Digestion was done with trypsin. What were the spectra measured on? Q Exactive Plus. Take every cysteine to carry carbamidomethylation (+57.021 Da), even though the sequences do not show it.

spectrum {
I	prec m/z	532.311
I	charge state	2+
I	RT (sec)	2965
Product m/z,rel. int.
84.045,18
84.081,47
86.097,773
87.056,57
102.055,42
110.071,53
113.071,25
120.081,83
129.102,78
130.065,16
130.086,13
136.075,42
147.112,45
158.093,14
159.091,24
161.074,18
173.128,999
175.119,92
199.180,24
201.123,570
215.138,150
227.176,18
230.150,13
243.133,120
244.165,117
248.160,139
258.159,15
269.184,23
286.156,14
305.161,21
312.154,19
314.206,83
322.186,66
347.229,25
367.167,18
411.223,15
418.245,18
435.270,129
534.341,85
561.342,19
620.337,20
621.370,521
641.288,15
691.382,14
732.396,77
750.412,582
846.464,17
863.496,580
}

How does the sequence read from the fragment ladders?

For the precursor at m/z 532.311 in charge state 2+, the neutral mass is 1062.607 Da.

y series read C-terminus first; origin at water plus a proton (19.018):
y1 175.119: +156.101 = R
y2 322.186: +147.067 = F
y3 435.270: +113.084 = L/I
y4 534.341: +99.071 = V
y5 621.370: +87.029 = S
y6 750.412: +129.042 = E
y7 863.496: +113.084 = L/I
The gap from the last y ion to the whole peptide (MH+) is 200.12, which corresponds to tentatively L/I + S, or T + V, order unknown

The b ladder begins at 1.007 (a proton) and is read from the N-terminus:
b2 201.123: +200.116 = tentatively L/I + S, or T + V, order unknown
b3 314.206: +113.083 = L/I

Partial sequence: (200.116 Da)LESVLFR. L stands for leucine or isoleucine, which have the same mass.

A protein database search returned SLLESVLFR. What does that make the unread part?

The gap of 200.116 is SL, calculated 200.116.
Peptide mass: 1062.607 Da (calculated).

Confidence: 99%
Annotated peaks:
| m/z | ion |
|---|---|
| 173.128 | a2 |
| 86.097 | imm. L/I |
| 750.412 | y6 |
| 863.496 | y7 |
| 201.123 | b2 |
| 621.370 | y5 |
| 215.138 | internal LE-CO |
| 435.270 | y3 |
| 243.133 | internal LE |
| 175.119 | y1 |
| 534.341 | y4 |
| 314.206 | b3 |
| 120.081 | imm. F |
| 732.396 | y6-H2O |
| 322.186 | y2 |
| 102.055 | imm. E |
| 199.180 | internal LL-CO |
| 305.161 | y2-NH3 |
| 84.045 | imm. E-H2O |
| 418.245 | y3-NH3 |
| 227.176 | internal LL |
| 846.464 | y7-NH3 |
| 158.093 | y1-NH3 |